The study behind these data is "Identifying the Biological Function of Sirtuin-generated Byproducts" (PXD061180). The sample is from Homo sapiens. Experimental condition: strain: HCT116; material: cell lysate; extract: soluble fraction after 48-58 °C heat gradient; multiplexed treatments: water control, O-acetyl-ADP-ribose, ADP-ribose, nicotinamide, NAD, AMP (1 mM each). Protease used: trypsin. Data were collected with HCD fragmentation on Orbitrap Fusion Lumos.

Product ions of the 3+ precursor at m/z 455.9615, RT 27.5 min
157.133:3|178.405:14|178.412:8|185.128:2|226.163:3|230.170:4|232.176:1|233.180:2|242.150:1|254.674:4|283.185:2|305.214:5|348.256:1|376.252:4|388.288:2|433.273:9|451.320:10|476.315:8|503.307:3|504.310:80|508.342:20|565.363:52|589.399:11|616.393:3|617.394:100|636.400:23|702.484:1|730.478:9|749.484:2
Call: [TMTpro]-AGAIIAGGK[TMTpro]
Estimated probability: 99%
Mods: a TMTpro tag on the N-terminus and a TMTpro tag on K9
Chemical formula: C49[13C]14H110N12[15N]4O16
Theoretical neutral mass: 1364.8637 Da
Error: -0.7 ppm
Intensity explained: 91%
Bonds covered: 8 of 8
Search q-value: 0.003
Source protein: Succinate--CoA ligase [ADP/GDP-forming] subunit alpha, mitochondrial (SUCLG1, P53597)
Position in protein: 300-308
Organism: Homo sapiens
Specificity: one end was not made by the enzyme
Peak annotations: AI-CO internal at 157.133, AI internal at 185.128, y1²⁺ at 226.163, GAI internal at 242.150, y2²⁺ at 254.674, y3²⁺ at 283.185, intact tag at 305.214, a1 at 348.256, b1 at 376.252, b2 at 433.273, y1 at 451.320, a3 at 476.315, b3 at 504.310, y2 at 508.342, y3 at 565.363, a4 at 589.399, b4 at 617.394, y4 at 636.400, a5 at 702.484, b5 at 730.478, y5 at 749.484